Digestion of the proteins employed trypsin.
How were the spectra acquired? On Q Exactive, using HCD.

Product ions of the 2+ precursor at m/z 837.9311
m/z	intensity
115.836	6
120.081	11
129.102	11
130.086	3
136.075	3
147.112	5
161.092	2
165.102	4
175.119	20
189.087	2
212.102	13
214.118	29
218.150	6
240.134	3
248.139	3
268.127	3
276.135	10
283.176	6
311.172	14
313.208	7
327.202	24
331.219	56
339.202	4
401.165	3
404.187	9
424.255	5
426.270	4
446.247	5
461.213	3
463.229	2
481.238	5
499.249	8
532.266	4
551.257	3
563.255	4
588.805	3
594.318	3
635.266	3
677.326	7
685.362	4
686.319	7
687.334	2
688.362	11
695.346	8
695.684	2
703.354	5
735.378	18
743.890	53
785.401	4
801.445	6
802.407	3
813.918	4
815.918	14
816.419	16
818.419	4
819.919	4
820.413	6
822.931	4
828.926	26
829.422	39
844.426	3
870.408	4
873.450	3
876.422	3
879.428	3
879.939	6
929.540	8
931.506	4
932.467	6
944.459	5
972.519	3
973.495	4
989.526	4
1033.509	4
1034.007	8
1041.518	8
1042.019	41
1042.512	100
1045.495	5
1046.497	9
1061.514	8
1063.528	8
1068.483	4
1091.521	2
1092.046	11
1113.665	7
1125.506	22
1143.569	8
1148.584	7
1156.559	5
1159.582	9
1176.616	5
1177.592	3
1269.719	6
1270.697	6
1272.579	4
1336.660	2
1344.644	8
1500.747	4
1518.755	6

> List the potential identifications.
STPNVINFVGAEDRR (99%)

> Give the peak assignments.
y1	175.119
y2	331.219
y3	446.247
y6	703.354
y7	802.407
y9	1063.528
y9 2+	532.266
y10	1176.616
y10 2+	588.805
y13 2+	743.890
b2	189.087
b5	499.249
b8	873.450
b9	972.519
b13	1344.644
b14	1500.747
y2-H2O	313.208
y6-NH3	686.319
y7-NH3	785.401
y8-NH3	932.467
y9-NH3	1046.497
y10-NH3	1159.582
y13-NH3 2+	735.378
b3-H2O	268.127
b5-H2O	481.238
b6-H2O	594.318
a2	161.092
p-H2O 2+	828.926
p-NH3 2+	829.422
int PNV	311.172
int NVI	327.202
int PNVI	424.255
int PNVINF	685.362
immonium F	120.081

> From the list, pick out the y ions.
y1, y2, y3, y6, y7, y9, y10 and y13.

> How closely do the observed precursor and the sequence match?
Theoretical m/z 837.9315; mass error -0.5 ppm.

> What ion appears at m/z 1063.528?
m/z 1063.528 is assigned as y9, that is, the last 9 residues (NFVGAEDRR), charge 1+.

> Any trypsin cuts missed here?
1 missed: after R14.